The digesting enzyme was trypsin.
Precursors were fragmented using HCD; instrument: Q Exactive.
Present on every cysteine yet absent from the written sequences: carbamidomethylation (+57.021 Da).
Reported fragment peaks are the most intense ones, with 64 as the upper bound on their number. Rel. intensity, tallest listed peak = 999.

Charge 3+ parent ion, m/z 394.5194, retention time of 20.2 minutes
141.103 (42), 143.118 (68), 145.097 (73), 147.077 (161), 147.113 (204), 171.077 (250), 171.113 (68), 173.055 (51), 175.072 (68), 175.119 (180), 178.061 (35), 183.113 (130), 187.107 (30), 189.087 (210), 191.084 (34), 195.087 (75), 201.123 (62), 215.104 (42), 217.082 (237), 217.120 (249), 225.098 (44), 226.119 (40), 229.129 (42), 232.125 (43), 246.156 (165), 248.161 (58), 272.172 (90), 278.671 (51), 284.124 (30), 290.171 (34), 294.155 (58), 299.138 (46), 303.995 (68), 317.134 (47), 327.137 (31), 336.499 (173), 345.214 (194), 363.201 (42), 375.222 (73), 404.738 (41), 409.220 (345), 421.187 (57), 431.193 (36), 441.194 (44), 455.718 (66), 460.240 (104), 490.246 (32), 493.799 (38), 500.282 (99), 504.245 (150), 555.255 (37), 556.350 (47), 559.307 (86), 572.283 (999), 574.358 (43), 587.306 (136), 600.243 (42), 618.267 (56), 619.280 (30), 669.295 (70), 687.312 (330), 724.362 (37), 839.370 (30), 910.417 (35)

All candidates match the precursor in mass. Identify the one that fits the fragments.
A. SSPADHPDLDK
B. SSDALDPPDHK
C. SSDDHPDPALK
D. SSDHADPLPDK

The answer is A.

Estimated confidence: secure
What each peak is: 147.077 = a2 | 147.113 = y1 | 175.072 = b2 | 294.155 = y5^2 | 336.499 = y9^3 | 375.222 = y3 | 455.718 = y8^2 | 490.246 = y4 | 504.245 = y9^2 | 587.306 = y5 | 724.362 = y6 | 910.417 = y8